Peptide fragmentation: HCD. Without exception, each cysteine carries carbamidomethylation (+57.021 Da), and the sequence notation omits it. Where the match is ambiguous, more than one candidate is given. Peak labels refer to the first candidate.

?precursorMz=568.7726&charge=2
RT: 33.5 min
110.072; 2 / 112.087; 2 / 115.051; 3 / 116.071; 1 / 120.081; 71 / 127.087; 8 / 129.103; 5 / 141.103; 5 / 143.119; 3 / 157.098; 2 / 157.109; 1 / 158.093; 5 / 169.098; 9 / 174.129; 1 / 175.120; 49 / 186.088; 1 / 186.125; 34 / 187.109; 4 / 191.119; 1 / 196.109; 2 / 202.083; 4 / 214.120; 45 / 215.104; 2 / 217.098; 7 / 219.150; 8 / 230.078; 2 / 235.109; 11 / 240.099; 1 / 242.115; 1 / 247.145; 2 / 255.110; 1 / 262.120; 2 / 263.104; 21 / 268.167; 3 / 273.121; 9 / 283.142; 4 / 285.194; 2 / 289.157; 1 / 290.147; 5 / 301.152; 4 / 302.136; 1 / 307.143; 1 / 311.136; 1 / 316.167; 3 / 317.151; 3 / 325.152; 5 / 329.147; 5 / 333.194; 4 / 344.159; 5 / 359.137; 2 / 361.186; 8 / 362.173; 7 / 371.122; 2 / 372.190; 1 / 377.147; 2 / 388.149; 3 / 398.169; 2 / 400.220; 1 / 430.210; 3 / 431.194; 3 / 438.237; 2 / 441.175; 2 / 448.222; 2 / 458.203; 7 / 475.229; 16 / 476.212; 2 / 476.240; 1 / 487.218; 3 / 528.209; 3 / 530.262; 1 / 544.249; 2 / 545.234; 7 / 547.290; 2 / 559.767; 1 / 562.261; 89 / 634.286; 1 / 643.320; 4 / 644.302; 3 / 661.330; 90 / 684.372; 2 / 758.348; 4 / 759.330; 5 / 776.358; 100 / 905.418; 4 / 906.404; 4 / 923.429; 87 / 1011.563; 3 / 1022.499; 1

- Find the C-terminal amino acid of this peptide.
  Arginine, symbol R.

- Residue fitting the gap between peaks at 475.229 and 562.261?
  Delta = 87.032; match: serine (S) (residue mass 87.032).

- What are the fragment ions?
  175.120 -> y1 +R; 290.147 -> y2 +D; 475.229 -> y4 +NA; 562.261 -> y5 +S; 661.330 -> y6 +V; 923.429 -> y8 +FD; 1022.499 -> y9 +V; 115.051 -> b2 +GG; 214.120 -> b3 +V; 361.186 -> b4 +F; 476.212 -> b5 +D; 776.358 -> b8 +VSN; 157.109 -> y1-H2O; 158.093 -> y1-NH3; 273.121 -> y2-NH3; 344.159 -> y3-NH3; 544.249 -> y5-H2O; 545.234 -> y5-NH3; 643.320 -> y6-H2O; 905.418 -> y8-H2O; 906.404 -> y8-NH3; 196.109 -> b3-H2O; 458.203 -> b5-H2O; 644.302 -> b7-H2O; 758.348 -> b8-H2O; 759.330 -> b8-NH3; 186.125 -> a3; 333.194 -> a4; 448.222 -> a5; 559.767 -> precursor-H2O^2; 129.103 -> int(GV-CO); 157.098 -> int(GV); 169.098 -> int(VS-H2O); 186.088 -> int(NA); 187.109 -> int(VS); 202.083 -> int(SN); 215.104 -> int(DV); 219.150 -> int(VF-CO); 235.109 -> int(FD-CO); 247.145 -> int(VF); 263.104 -> int(FD); 283.142 -> int(VSN-H2O); 301.152 -> int(VSN); 302.136 -> int(DVS); 362.173 -> int(VFD); 372.190 -> int(VSNA); 388.149 -> int(SNAD); 112.087 -> imm. R-NH3; 120.081 -> imm. F

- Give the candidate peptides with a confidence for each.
  GGVFDVSNADR 0.99

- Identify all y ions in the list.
  y1, y2, y4, y5, y6, y8 and y9.

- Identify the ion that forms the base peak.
  Peak m/z 776.358 -> b8: the first 8 residues (GGVFDVSN), charge 1+.

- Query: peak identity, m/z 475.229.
  That peak, m/z 475.229, is y4: the last 4 residues (NADR), charge 1+.